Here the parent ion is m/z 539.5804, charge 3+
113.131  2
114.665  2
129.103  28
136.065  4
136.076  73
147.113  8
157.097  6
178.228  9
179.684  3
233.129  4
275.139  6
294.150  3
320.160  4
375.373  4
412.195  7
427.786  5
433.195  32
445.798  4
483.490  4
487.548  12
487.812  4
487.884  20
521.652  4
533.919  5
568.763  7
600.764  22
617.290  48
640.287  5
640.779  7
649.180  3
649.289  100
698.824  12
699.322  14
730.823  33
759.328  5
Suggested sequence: GVYPSSSREDSSAM[+15.9949]K
Reliability: 0.90
Chemical formula: C65H105N19O27S; Monoisotopic mass: 1615.7148 Da; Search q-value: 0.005; Neutral mass: 1615.719 Da; Residues the ladder does not order: G1-V2, S5-A13
Identified fragments: 649.289: y12++ | 136.076: Imm-Y | 617.290: y12-CH4SO++ | 730.823: y13++ | 433.195: y12+++ | 129.103: a2 | 600.764: y11++ | 487.884: y13+++ iso1 | 699.322: y13-CH4SO++ iso1 | 487.548: y13+++ | 698.824: y13-CH4SO++ | 147.113: y1 | 640.779: y12-NH3++ | 568.763: y11-CH4SO++ | 157.097: b2 | 640.287: y12-H2O++ | 320.160: b3 | 294.150: y2

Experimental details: Proteins were subjected to digestion with trypsin. Instrument: Orbitrap Fusion Lumos; fragmentation: HCD.